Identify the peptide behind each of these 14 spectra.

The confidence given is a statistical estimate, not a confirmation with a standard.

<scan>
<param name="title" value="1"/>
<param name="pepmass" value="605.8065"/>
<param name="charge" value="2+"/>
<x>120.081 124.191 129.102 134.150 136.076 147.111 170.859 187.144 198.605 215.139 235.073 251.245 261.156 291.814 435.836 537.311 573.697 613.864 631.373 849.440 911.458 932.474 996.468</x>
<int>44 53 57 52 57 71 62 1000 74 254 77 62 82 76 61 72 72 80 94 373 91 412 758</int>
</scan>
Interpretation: TIM[Oxidation]SMLEEIK
Chance of being right: 0.90
Close rivals: -
Fragment ions:
| m/z | ion |
|---|---|
| 129.102 | y1-H2O |
| 147.111 | y1 |
| 187.144 | a2 |
| 215.139 | b2 |
| 235.073 | M[Oxidation]S internal |
| 631.373 | y5 |
| 849.440 | y7 |
| 932.474 | y8-CH4SO |
| 996.468 | y8 |

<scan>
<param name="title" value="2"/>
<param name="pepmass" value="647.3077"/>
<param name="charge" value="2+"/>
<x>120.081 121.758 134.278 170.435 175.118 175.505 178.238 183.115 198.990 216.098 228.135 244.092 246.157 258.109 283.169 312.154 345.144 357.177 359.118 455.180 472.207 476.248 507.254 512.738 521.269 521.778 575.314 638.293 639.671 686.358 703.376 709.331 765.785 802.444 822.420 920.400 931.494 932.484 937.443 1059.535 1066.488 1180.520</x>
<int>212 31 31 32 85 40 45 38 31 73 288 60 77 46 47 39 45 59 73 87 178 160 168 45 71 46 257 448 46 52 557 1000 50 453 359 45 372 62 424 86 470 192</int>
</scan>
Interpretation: INEDIAMSSSAR
Chance of being right: 0.99
Close rivals: -
Fragment ions:
| m/z | ion |
|---|---|
| 175.118 | y1 |
| 216.098 | NE-CO internal |
| 228.135 | b2 |
| 244.092 | NE internal |
| 246.157 | y2 |
| 357.177 | b3 |
| 359.118 | NED internal |
| 455.180 | b4-NH3 |
| 472.207 | b4 |
| 507.254 | y5 |
| 638.293 | y6 |
| 709.331 | y7 |
| 822.420 | y8 |
| 937.443 | y9 |
| 1066.488 | y10 |
| 1180.520 | y11 |

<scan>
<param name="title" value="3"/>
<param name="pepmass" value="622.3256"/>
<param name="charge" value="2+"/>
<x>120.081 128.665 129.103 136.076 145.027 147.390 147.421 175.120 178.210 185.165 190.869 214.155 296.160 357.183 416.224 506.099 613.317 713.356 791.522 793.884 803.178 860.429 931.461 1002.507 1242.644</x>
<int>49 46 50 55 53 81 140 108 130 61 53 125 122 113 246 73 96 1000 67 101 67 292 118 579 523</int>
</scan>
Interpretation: QIAAFPAEPGSR
Chance of being right: 0.99
Close rivals: -
Fragment ions:
| m/z | ion |
|---|---|
| 120.081 | imm F |
| 175.120 | y1 |
| 214.155 | a2 |
| 296.160 | b3-NH3 |
| 357.183 | y7^2+ |
| 416.224 | y4 |
| 613.317 | parent-H2O^2+ |
| 713.356 | y7 |
| 860.429 | y8 |
| 931.461 | y9 |
| 1002.507 | y10 |

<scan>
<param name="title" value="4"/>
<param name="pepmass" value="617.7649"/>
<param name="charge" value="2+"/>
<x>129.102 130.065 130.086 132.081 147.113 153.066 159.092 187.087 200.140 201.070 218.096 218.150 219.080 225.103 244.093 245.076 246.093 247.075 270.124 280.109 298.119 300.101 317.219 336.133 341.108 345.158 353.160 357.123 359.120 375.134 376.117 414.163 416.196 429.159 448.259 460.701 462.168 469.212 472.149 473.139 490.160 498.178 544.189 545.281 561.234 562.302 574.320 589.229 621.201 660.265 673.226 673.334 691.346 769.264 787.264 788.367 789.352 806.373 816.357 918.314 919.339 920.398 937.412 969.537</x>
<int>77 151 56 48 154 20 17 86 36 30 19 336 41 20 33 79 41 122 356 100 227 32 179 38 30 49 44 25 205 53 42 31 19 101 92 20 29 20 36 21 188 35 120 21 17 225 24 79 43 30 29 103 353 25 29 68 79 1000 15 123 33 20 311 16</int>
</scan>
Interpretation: [Gln->pyro-Glu]-QWMDENMVAK
Chance of being right: 0.99
Close rivals: -
Fragment ions:
| m/z | ion |
|---|---|
| 129.102 | y1-H2O |
| 130.086 | y1-NH3 |
| 147.113 | y1 |
| 159.092 | imm W |
| 200.140 | y2-H2O |
| 218.096 | NM-CO internal |
| 218.150 | y2 |
| 219.080 | MD-CO internal |
| 244.093 | EN internal |
| 245.076 | DE internal |
| 246.093 | NM internal |
| 247.075 | MD internal |
| 270.124 | a2 |
| 280.109 | b2-H2O |
| 298.119 | b2 |
| 317.219 | y3 |
| 341.108 | DEN-H2O internal |
| 345.158 | NMV internal |
| 357.123 | ENM-H2O internal |
| 359.120 | DEN internal |
| 375.134 | ENM internal |
| 376.117 | MDE internal |
| 416.196 | NMVA internal |
| 429.159 | b3 |
| 448.259 | y4 |
| 460.701 | y8-NH3^2+ |
| 469.212 | y8^2+ |
| 490.160 | MDEN internal |
| 544.189 | b4 |
| 545.281 | y5-NH3 |
| 562.302 | y5 |
| 673.226 | b5 |
| 673.334 | y6-H2O |
| 691.346 | y6 |
| 769.264 | b6-H2O |
| 788.367 | y7-H2O |
| 789.352 | y7-NH3 |
| 806.373 | y7 |
| 918.314 | b7 |
| 937.412 | y8 |

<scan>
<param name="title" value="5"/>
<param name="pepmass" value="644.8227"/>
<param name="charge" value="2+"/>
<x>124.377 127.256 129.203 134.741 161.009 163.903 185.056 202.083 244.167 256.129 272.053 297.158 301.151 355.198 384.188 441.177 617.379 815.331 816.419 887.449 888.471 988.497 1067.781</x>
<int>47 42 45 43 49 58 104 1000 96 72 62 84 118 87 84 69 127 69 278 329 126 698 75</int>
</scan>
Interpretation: SNVTADTDIQPK
Chance of being right: 0.90
Close rivals: -
Fragment ions:
| m/z | ion |
|---|---|
| 185.056 | b2-NH3 |
| 202.083 | b2 |
| 244.167 | y2 |
| 301.151 | b3 |
| 355.198 | y3-NH3 |
| 384.188 | b4-H2O |
| 816.419 | y7 |
| 887.449 | y8 |
| 988.497 | y9 |

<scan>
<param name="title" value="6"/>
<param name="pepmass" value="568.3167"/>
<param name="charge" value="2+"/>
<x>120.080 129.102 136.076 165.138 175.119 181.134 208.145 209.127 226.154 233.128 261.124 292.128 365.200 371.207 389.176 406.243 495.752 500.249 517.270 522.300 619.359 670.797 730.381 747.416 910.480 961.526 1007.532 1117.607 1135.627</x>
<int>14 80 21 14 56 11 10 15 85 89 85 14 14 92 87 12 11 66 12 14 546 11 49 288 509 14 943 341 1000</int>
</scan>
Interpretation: KPYQPTVFR
Chance of being right: 0.99
Close rivals: -
Fragment ions:
| m/z | ion |
|---|---|
| 120.080 | imm F |
| 136.076 | imm Y |
| 175.119 | y1 |
| 208.145 | b2-H2O |
| 209.127 | b2-NH3 |
| 226.154 | b2 |
| 233.128 | PY-CO internal |
| 261.124 | PY internal |
| 292.128 | YQ internal |
| 365.200 | y6-H2O^2+ |
| 371.207 | b3-H2O |
| 495.752 | y8-NH3^2+ |
| 500.249 | b4-NH3 |
| 517.270 | b4 |
| 522.300 | y4 |
| 619.359 | y5 |
| 730.381 | y6-NH3 |
| 747.416 | y6 |
| 910.480 | y7 |
| 961.526 | b8 |
| 1007.532 | y8 |
| 1135.627 | parent |

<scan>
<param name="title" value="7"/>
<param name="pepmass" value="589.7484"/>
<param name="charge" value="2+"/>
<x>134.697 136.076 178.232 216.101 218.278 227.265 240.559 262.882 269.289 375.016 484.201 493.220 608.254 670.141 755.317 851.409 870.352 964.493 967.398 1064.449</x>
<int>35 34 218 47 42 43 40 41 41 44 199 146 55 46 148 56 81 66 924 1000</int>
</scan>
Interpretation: GGPPDFDC[Carbamidomethyl]GTR
Chance of being right: 0.99
Close rivals: -
Fragment ions:
| m/z | ion |
|---|---|
| 484.201 | y8^2+ |
| 493.220 | y4 |
| 608.254 | y5 |
| 755.317 | y6 |
| 870.352 | y7 |
| 967.398 | y8 |
| 1064.449 | y9 |

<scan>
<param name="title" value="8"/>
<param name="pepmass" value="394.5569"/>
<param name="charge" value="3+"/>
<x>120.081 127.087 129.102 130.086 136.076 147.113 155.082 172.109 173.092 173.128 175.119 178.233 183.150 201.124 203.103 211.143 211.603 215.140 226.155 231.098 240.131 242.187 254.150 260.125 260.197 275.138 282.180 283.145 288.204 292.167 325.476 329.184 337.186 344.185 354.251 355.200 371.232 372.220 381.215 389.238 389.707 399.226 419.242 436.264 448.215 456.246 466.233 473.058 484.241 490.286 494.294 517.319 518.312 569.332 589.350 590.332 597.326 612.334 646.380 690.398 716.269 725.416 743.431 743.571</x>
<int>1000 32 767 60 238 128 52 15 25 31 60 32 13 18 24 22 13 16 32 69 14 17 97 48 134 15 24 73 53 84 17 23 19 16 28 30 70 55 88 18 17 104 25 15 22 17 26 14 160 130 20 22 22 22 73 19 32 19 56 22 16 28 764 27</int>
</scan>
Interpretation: FYKPGVTEIK
Chance of being right: 0.99
Close rivals: -
Fragment ions:
| m/z | ion |
|---|---|
| 120.081 | imm F |
| 127.087 | PG-CO internal |
| 129.102 | y1-H2O |
| 130.086 | y1-NH3 |
| 136.076 | imm Y |
| 147.113 | y1 |
| 155.082 | PG internal |
| 173.128 | VT-CO internal |
| 201.124 | VT internal |
| 203.103 | TE-CO internal |
| 226.155 | KP internal |
| 231.098 | TE internal |
| 242.187 | y2-H2O |
| 254.150 | PGV internal |
| 260.197 | y2 |
| 283.145 | a2 |
| 292.167 | YK internal |
| 344.185 | TEI internal |
| 355.200 | PGVT internal |
| 371.232 | y3-H2O |
| 372.220 | y7^2+ |
| 389.238 | y3 |
| 436.264 | y8^2+ |
| 484.241 | PGVTE internal |
| 490.286 | y4 |
| 589.350 | y5 |
| 597.326 | PGVTEI internal |
| 646.380 | y6 |
| 725.416 | y7-H2O |
| 743.431 | y7 |

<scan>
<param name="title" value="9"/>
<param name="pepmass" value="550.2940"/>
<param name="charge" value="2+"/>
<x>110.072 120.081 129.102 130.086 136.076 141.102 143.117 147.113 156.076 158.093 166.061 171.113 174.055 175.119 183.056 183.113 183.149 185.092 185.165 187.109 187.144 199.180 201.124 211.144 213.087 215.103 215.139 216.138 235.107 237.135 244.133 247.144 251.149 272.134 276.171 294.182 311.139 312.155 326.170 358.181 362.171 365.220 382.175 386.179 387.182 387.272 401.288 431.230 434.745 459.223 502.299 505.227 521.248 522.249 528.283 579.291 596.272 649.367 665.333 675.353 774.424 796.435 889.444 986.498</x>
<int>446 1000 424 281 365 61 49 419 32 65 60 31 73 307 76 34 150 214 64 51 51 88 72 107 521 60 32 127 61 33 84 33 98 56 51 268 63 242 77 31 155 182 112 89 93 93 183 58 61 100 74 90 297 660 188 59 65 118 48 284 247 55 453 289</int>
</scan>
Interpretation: LPDVFYAFK
Chance of being right: 0.99
Close rivals: -
Fragment ions:
| m/z | ion |
|---|---|
| 120.081 | imm F |
| 129.102 | y1-H2O |
| 130.086 | y1-NH3 |
| 136.076 | imm Y |
| 147.113 | y1 |
| 183.149 | a2 |
| 185.092 | PD-CO internal |
| 187.109 | DV-CO internal |
| 211.144 | b2 |
| 213.087 | PD internal |
| 215.103 | DV internal |
| 235.107 | YA internal |
| 247.144 | VF internal |
| 276.171 | y2-H2O |
| 294.182 | y2 |
| 311.139 | FY internal |
| 312.155 | PDV internal |
| 326.170 | b3 |
| 362.171 | DVF internal |
| 365.220 | y3 |
| 382.175 | FYA internal |
| 459.223 | PDVF internal |
| 528.283 | y4 |
| 675.353 | y5 |
| 774.424 | y6 |
| 889.444 | y7 |
| 986.498 | y8 |

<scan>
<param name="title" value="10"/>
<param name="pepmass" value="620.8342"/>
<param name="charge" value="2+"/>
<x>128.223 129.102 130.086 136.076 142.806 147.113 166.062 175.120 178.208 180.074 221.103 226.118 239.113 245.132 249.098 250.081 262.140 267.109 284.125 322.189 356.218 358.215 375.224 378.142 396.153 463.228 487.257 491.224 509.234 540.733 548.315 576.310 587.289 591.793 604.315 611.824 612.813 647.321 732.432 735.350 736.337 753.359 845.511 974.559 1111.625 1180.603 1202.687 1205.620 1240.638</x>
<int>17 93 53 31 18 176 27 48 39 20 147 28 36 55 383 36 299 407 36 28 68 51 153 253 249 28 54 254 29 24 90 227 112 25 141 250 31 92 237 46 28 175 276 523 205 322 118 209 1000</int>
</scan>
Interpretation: EHELIMLLDK
Chance of being right: 0.99
Close rivals: -
Fragment ions:
| m/z | ion |
|---|---|
| 129.102 | y1-H2O |
| 130.086 | y1-NH3 |
| 147.113 | y1 |
| 239.113 | a2 |
| 245.132 | IM internal |
| 249.098 | b2-H2O |
| 262.140 | y2 |
| 267.109 | b2 |
| 356.218 | ELI internal |
| 358.215 | LIM internal |
| 375.224 | y3 |
| 378.142 | b3-H2O |
| 396.153 | b3 |
| 487.257 | ELIM internal |
| 491.224 | b4-H2O |
| 509.234 | b4 |
| 604.315 | b5-H2O |
| 611.824 | parent-H2O^2+ |
| 732.432 | y6 |
| 735.350 | b6-H2O |
| 753.359 | b6 |
| 845.511 | y7 |
| 974.559 | y8 |
| 1111.625 | y9 |

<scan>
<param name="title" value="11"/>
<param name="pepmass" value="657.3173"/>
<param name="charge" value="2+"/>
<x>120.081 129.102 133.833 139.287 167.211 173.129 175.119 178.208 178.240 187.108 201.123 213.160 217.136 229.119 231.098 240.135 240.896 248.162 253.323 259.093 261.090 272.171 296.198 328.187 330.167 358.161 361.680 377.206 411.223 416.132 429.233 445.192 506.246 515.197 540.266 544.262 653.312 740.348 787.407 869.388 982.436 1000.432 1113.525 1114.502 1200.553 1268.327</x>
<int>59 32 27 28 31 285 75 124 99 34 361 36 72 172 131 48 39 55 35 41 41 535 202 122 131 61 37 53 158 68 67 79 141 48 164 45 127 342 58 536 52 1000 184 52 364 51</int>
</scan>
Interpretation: LSIMESFEETK
Chance of being right: 0.99
Close rivals: -
Fragment ions:
| m/z | ion |
|---|---|
| 120.081 | imm F |
| 129.102 | y1-H2O |
| 173.129 | a2 |
| 201.123 | b2 |
| 231.098 | ET internal |
| 248.162 | y2 |
| 259.093 | EE internal |
| 261.090 | ME internal |
| 296.198 | b3-H2O |
| 377.206 | y3 |
| 506.246 | y4 |
| 653.312 | y5 |
| 740.348 | y6 |
| 869.388 | y7 |
| 982.436 | y8-H2O |
| 1000.432 | y8 |
| 1113.525 | y9 |
| 1200.553 | y10 |

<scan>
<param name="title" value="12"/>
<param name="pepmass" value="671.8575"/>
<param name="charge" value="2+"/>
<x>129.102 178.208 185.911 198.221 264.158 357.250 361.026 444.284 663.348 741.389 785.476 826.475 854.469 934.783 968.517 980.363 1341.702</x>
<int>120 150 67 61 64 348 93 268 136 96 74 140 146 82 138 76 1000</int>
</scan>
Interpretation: RGSEPLTINNNK
Chance of being right: 0.90
Close rivals: -
Fragment ions:
| m/z | ion |
|---|---|
| 129.102 | y1-H2O |
| 663.348 | parent-NH3^2+ |
| 741.389 | b7 |
| 826.475 | a8 |
| 854.469 | b8 |
| 968.517 | b9 |

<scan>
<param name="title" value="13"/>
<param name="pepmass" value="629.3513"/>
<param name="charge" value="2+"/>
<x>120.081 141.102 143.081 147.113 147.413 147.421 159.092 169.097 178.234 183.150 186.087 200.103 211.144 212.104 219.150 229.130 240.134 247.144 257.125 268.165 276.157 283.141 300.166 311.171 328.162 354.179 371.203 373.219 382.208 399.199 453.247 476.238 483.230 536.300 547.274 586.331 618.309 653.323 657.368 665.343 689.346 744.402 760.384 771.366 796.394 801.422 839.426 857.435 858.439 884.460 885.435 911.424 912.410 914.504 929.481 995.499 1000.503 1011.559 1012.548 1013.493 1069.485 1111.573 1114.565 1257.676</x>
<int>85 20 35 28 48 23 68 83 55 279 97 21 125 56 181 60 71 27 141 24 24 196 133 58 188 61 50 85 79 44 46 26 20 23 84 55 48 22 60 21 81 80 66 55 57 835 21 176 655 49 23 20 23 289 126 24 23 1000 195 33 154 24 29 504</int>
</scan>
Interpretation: FVPLGSANVTPR
Chance of being right: 0.99
Close rivals: -
Fragment ions:
| m/z | ion |
|---|---|
| 120.081 | imm F |
| 219.150 | a2 |
| 247.144 | b2 |
| 268.165 | PLG internal |
| 373.219 | y3 |
| 586.331 | y5 |
| 657.368 | y6 |
| 744.402 | y7 |
| 801.422 | y8 |
| 914.504 | y9 |
| 1011.559 | y10 |

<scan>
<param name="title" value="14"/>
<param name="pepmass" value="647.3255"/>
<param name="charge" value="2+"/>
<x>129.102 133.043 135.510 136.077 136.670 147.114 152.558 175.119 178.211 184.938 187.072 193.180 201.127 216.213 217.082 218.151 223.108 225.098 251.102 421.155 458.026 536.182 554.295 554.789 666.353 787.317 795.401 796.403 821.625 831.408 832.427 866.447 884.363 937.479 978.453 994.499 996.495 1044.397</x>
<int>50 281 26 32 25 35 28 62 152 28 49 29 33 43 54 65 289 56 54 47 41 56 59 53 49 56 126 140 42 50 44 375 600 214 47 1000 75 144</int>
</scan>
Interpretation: ADIGAAEDTFKR
Chance of being right: 0.99
Close rivals: -
Fragment ions:
| m/z | ion |
|---|---|
| 175.119 | y1 |
| 187.072 | b2 |
| 217.082 | DT internal |
| 554.295 | y10^2+ |
| 666.353 | y5 |
| 795.401 | y6 |
| 866.447 | y7 |
| 937.479 | y8 |
| 994.499 | y9 |

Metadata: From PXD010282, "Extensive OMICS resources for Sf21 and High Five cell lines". The study covers Spodoptera frugiperda and Trichoplusia ni. Peptides were generated by digestion with trypsin. Note that fragments of known charge are reported as if singly charged.